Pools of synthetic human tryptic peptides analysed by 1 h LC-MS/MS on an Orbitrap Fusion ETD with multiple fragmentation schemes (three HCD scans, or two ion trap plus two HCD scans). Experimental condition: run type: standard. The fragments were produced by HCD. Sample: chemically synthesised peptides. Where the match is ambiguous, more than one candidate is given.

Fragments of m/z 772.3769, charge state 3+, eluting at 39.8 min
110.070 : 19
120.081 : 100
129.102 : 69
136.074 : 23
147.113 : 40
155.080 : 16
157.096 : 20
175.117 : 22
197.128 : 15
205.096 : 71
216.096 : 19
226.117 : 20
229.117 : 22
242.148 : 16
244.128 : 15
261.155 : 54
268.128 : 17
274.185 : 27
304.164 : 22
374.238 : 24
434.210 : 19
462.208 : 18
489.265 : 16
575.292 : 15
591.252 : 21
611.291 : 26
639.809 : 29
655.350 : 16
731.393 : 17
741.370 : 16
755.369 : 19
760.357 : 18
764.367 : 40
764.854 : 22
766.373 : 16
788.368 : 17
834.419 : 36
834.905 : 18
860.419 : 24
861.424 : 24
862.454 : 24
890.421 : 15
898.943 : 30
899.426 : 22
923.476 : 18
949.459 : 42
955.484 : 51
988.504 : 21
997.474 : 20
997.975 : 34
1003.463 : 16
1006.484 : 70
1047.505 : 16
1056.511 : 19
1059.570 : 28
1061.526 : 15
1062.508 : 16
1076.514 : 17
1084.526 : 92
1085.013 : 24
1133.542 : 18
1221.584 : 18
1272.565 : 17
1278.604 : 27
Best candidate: FGVNTENEDHLAKELEDLNK
Estimated probability: 0.99
Competing matches: -
Modifications: none | Calculated monoisotopic mass: 2314.1077 Da | Backbone bonds with an ion: 14 of 19
Ion assignments:
110.070 : 19 imm. H
120.081 : 100 imm. F
129.102 : 69 y1-H2O
136.074 : 23 ?
147.113 : 40 y1
155.080 : 16 ?
157.096 : 20 int. GV
175.117 : 22 ?
197.128 : 15 ?
205.096 : 71 b2
216.096 : 19 int. NT
226.117 : 20 ?
229.117 : 22 int. DL
242.148 : 16 ?
244.128 : 15 y2-NH3
261.155 : 54 y2
268.128 : 17 ?
274.185 : 27 ?
304.164 : 22 b3
374.238 : 24 y3
434.210 : 19 ?
462.208 : 18 ?
489.265 : 16 y4
575.292 : 15 ?
591.252 : 21 ?
611.291 : 26 ?
639.809 : 29 ?
655.350 : 16 y11++
731.393 : 17 y6
741.370 : 16 ?
755.369 : 19 ?
760.357 : 18 ?
764.367 : 40 ?
764.854 : 22 ?
766.373 : 16 parent-H2O+++
788.368 : 17 ?
834.419 : 36 y14++
834.905 : 18 ?
860.419 : 24 y7
861.424 : 24 y7 M+1
862.454 : 24 ?
890.421 : 15 y15-NH3++
898.943 : 30 y15++
899.426 : 22 ?
923.476 : 18 ?
949.459 : 42 y16++
955.484 : 51 ?
988.504 : 21 ?
997.474 : 20 y17-H2O++
997.975 : 34 y17-NH3++
1003.463 : 16 ?
1006.484 : 70 y17++
1047.505 : 16 y18-NH3++
1056.511 : 19 ?
1059.570 : 28 y9
1061.526 : 15 ?
1062.508 : 16 ?
1076.514 : 17 ?
1084.526 : 92 y19++
1085.013 : 24 b19++
1133.542 : 18 ?
1221.584 : 18 ?
1272.565 : 17 ?
1278.604 : 27 ?